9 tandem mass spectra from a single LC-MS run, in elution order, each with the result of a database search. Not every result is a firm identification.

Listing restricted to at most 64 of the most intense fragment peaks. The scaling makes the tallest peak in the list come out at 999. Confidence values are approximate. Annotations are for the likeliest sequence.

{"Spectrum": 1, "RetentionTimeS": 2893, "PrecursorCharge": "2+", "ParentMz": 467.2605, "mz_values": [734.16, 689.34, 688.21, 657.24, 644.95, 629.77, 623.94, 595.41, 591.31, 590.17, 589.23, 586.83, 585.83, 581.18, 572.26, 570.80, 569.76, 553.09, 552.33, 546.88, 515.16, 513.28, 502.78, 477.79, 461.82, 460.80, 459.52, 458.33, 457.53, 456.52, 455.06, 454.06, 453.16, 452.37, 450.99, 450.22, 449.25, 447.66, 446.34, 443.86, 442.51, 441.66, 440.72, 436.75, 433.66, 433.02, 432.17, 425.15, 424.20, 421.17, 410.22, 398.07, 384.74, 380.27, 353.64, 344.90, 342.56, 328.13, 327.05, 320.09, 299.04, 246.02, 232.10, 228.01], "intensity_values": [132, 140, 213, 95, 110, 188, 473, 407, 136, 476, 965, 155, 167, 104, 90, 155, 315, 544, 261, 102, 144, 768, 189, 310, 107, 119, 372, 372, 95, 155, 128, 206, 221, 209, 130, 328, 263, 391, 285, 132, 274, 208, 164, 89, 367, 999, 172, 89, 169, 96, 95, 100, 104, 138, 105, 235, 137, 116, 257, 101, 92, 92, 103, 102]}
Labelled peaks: y2+ at 232.10, y5+ at 589.23, y6+ at 688.21, b2+ at 246.02, b2-H2O+ at 228.01, b3-H2O+ or y3-H2O+ at 327.05, prec-H2O++ at 458.33, y5+ M+1 at 590.17
Proposed sequence: [+57.0215]-TSVPFLGR
Certainty: possible, 40%

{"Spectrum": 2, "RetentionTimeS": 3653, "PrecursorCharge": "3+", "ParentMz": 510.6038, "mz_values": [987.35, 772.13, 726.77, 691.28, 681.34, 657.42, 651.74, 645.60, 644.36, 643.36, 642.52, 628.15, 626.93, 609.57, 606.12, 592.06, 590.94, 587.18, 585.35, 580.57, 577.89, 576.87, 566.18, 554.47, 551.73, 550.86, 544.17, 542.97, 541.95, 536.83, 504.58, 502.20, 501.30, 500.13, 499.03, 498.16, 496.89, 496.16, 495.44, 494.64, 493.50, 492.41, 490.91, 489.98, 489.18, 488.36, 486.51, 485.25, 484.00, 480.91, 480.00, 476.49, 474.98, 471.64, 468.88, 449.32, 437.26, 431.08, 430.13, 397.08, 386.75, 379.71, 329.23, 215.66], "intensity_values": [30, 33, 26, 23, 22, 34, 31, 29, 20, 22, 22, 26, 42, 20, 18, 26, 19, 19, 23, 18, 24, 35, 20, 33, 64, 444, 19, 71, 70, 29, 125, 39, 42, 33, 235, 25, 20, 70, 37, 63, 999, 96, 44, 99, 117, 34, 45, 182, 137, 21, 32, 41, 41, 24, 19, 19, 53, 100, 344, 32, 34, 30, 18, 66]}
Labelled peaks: y4+ at 430.13, y6+ at 657.42, y7++ at 379.71, b5+ at 643.36, b8+ at 987.35, b9++ at 550.86, b8-H2O++ at 485.25, prec-H2O+++ at 504.58, y4+ M+1 at 431.08
Proposed sequence: [+57.0215]-PFVELETNLPASR
Certainty: unlikely, 35%

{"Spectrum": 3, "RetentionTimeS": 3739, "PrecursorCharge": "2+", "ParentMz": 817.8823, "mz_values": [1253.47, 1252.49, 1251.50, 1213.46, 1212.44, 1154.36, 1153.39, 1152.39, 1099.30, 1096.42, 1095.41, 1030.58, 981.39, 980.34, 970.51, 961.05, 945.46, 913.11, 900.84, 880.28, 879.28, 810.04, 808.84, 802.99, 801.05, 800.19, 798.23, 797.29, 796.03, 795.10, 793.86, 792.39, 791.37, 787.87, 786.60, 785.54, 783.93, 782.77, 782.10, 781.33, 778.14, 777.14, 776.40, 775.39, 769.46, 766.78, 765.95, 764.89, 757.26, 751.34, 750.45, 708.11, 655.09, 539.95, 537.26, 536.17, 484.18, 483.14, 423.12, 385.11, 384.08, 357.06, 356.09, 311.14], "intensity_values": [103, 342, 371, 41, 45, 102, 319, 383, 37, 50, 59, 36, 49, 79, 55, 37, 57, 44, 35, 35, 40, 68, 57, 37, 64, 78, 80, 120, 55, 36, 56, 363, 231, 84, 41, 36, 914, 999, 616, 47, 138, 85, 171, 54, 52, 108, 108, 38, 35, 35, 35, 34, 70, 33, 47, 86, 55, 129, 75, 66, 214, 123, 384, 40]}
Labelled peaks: y3+ at 423.12, y4+ at 536.17, y7+ at 879.28, y8+ at 980.34, y9+ at 1095.41, y10+ at 1152.39, y11+ at 1251.50, b2+ at 384.08, b3+ at 483.14, b5+ at 655.09, b9+ at 1099.30, b10+ at 1212.44, a2+ at 356.09, prec-H2O++ at 808.84, b2+ M+1 at 385.11, b3+ M+1 at 484.18, y8+ M+1 at 981.39, y9+ M+1 at 1096.42, y10+ M+1 at 1153.39, b10+ M+1 at 1213.46, y11+ M+1 at 1252.49
Proposed sequence: [+57.0215]-YYVGDTEDVLFEK
Certainty: probable, 85%
Molecular formula: C75H107N15O26
Share of listed intensity explained: 35%

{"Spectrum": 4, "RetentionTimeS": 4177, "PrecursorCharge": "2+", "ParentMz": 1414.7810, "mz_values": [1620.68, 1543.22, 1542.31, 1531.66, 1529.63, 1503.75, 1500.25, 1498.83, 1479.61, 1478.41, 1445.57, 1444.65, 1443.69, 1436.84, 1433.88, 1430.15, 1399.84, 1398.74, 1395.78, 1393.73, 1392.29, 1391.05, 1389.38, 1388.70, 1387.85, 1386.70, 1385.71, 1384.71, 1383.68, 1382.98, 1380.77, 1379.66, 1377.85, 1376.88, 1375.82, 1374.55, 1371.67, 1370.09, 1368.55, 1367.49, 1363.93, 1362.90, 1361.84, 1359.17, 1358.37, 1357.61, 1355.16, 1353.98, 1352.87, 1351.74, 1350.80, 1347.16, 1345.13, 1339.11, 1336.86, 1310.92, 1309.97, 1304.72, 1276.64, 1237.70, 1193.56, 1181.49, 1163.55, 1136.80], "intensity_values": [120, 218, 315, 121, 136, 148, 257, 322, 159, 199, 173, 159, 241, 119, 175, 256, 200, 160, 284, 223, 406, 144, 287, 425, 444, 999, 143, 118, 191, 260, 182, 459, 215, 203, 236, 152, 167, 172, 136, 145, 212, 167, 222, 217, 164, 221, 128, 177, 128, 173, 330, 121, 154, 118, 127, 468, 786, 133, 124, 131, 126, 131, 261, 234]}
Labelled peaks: none
Proposed sequence: unassigned

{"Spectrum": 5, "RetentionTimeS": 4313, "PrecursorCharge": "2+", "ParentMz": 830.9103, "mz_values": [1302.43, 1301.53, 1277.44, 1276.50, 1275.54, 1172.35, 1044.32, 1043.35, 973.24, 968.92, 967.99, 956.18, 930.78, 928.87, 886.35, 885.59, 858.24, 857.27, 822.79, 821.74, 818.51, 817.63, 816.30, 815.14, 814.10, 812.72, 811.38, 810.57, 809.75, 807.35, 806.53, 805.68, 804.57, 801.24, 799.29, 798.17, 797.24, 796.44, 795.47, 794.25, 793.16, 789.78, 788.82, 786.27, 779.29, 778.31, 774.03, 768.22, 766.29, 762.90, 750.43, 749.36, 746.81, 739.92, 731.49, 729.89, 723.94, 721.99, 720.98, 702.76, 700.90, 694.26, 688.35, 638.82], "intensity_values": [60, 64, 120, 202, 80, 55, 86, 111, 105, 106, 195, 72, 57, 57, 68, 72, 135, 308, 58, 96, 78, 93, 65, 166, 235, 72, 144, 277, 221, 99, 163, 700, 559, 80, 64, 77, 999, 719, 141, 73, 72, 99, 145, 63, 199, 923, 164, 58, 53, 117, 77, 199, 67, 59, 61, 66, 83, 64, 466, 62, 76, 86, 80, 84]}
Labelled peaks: y5+ at 694.26, y6+ at 857.27, y8+ at 1043.35, y9+ at 1172.35, y10+ at 1301.53, y11++ at 700.90, b7-H2O+ at 786.27, prec-H2O++ at 821.74, y6+ M+1 at 858.24, y8+ M+1 at 1044.32, y10+ M+1 at 1302.43
Proposed sequence: IFVEESVYD[+57.0215]EFVK
Certainty: unlikely, 20%
Next best: IFVEESVYDE[+57.0215]FVK, unlikely, 15%

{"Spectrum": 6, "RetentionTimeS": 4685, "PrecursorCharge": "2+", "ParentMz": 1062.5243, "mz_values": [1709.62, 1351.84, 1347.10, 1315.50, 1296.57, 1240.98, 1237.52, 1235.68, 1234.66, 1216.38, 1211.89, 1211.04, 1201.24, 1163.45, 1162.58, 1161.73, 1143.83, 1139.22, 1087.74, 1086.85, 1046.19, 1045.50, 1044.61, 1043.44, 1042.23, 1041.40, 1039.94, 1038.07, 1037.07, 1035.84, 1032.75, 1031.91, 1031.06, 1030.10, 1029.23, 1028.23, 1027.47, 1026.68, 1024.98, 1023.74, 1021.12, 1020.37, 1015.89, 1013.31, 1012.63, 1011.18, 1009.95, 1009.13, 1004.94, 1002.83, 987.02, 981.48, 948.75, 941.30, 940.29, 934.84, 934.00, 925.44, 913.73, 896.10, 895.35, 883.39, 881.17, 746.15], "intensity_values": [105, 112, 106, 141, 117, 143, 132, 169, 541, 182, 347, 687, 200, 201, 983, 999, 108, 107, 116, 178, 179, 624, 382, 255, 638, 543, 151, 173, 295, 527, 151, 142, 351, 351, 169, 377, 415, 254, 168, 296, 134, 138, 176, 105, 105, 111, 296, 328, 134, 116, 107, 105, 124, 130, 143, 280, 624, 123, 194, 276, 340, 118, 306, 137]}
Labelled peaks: y15++ at 934.00
Proposed sequence: [+57.0215]-SLPADILYEDQQC[+57.0215]LVFR
Certainty: unlikely, 35%

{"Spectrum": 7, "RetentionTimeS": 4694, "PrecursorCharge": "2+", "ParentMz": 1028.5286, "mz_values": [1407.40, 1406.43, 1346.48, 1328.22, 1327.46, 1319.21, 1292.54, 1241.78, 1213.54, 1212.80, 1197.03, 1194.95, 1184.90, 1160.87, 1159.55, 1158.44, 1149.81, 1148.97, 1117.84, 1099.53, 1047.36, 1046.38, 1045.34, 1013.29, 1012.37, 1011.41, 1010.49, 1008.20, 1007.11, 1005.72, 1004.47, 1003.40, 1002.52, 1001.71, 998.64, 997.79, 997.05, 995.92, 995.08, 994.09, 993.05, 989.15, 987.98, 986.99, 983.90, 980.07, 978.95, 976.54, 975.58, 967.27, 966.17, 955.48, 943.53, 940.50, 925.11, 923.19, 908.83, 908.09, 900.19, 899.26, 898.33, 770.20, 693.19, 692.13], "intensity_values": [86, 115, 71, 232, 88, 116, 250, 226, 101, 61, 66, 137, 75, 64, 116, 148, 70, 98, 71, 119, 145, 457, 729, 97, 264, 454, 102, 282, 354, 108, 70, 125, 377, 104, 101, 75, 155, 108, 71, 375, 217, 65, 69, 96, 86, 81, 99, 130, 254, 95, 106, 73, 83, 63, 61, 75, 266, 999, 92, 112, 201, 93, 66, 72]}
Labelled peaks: y9+ at 1045.34, y10+ at 1158.44, y12+ at 1346.48, y16++ at 908.09, y17++ at 943.53, b8+ at 898.33, b9+ at 1011.41, b6-H2O+ at 692.13, b8+ M+1 at 899.26, b9+ M+1 at 1012.37, y9+ M+1 at 1046.38, y10+ M+1 at 1159.55
Proposed sequence: [+57.0215]-IAPLEEGMLPFNLAEAQR
Certainty: unlikely, 35%

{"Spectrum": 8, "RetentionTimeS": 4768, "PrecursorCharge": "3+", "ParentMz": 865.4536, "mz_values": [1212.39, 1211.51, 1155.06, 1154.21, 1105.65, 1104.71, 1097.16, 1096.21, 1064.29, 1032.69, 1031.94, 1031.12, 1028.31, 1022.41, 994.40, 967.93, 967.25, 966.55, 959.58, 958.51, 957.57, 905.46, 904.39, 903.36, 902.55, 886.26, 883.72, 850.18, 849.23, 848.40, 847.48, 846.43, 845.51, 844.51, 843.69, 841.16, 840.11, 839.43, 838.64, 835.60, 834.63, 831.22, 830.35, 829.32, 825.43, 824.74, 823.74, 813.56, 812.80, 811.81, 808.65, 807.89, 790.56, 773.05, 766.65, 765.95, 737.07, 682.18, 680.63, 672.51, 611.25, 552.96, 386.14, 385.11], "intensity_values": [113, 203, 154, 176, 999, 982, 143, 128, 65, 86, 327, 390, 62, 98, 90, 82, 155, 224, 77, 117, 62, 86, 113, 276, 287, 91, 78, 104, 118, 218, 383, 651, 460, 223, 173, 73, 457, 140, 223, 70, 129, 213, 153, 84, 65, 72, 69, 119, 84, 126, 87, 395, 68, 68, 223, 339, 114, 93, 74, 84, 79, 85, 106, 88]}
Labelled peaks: y3+ at 385.11, y5+ at 611.25, y10++ at 552.96, y14++ at 765.95, y15++ at 846.43, y16++ at 902.55, y17++ at 966.55, y18++ at 1031.12, y20++ at 1154.21, y21++ at 1211.51, b9+ at 1064.29, b20++ at 1105.65, b13-H2O++ or y19+++ at 737.07, y10+ or y19++ at 1104.71
Proposed sequence: TAN[+0.9840]VFEQIC[+57.0215]GLQQGDHLALILPR
Certainty: probable, 85%
Next best: TANVFEQIC[+57.0215]GLQQGDHLALILPR with an M+1 precursor, unlikely, 5%
Molecular formula: C114H184N32O35S
Share of listed intensity explained: 39%

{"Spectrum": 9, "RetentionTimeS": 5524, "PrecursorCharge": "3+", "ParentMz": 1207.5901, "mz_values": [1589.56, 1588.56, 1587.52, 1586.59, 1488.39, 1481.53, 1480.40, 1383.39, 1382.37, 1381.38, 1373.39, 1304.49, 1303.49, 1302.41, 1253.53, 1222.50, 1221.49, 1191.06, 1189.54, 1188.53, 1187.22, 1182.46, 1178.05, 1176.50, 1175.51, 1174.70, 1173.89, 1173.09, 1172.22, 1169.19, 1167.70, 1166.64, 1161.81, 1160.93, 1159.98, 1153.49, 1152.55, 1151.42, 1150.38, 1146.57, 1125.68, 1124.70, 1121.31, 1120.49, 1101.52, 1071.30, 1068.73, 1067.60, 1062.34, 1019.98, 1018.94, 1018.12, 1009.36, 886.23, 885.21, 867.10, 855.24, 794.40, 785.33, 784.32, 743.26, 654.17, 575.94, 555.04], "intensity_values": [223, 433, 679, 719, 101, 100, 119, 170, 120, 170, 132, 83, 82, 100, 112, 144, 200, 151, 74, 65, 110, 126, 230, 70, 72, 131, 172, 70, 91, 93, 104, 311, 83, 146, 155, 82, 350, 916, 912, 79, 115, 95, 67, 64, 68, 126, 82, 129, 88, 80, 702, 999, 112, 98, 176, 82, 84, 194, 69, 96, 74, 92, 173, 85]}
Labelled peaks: y6+ at 784.32, y7+ at 855.24, y10+ at 1150.38, y11+ at 1221.49, y12+ at 1381.38, y13+ at 1480.40, y19++ at 1018.12, y20++ at 1067.60, y21++ at 1124.70, y22++ at 1159.98, b6+ at 743.26, b11+ at 1302.41, b12+ at 1373.39, b14+ at 1586.59, b20++ at 1071.30, b21++ at 1120.49, b26++ at 1383.39, b7-H2O+ at 885.21, b7-H2O+ M+1 at 886.23, y11+ M+1 at 1222.50, b11+ M+1 at 1303.49, y12+ M+1 at 1382.37, y13+ M+1 at 1481.53, b14+ M+1 at 1587.52
Proposed sequence: [+57.0215]-C[+57.0215]LGELIC[+57.0215]TLNAANVPAGTEVVC[+57.0215]APPTAYIDFAR
Certainty: unlikely, 35%

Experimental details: Sample details: material: liver. Digestion enzyme: trypsin. These are CID spectra. The fragment scans are low resolution (about ±0.5 m/z).